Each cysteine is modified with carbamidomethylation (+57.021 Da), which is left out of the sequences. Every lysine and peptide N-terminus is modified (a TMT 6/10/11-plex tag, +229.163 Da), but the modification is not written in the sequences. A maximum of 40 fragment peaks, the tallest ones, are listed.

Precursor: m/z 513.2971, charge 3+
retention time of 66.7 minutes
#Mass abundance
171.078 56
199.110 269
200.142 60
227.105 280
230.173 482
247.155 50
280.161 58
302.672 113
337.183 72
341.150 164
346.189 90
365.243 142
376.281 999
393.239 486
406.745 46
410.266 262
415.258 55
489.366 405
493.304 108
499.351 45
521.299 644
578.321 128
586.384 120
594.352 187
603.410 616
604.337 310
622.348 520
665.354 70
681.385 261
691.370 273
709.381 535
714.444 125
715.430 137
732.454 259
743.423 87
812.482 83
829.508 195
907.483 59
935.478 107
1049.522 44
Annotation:
376.281 y1 +K
489.366 y2 +L
603.410 y3 +N
732.454 y4 +E
829.508 y5 +P
415.258 y5^2
393.239 b1 +Y
521.299 b2 +Q
622.348 b3 +T
709.381 b4 +S
935.478 b6 +PE
1049.522 b7 +N
586.384 y3-NH3
714.444 y4-H2O
715.430 y4-NH3
812.482 y5-NH3
406.745 y5-NH3^2
604.337 b3-H2O
691.370 b4-H2O
365.243 a1
493.304 a2
594.352 a3
681.385 a4
907.483 a6
199.110 internal PE-CO
227.105 internal PE
341.150 internal PEN
230.173 whole tag
Assignment: YQTSPENLK (secure, 99%)
Modifications: only the fixed ones
Precursor mass error: +9.2 ppm
Cleavages seen: 8 of 8
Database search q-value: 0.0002
Protein match: Trigger factor 1 (tig1, Q24SJ8)
Taxon: Desulfitobacterium hafniense

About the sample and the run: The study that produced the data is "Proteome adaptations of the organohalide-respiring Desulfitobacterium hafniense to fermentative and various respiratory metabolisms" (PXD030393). Organism of origin: Desulfitobacterium hafniense DCB-2. Recorded for this sample: strain: DCB-2; material: cells; extract: OFF-Gel peptide fraction; fraction: 07. Digestion: trypsin. These are HCD spectra acquired on Orbitrap Fusion Lumos.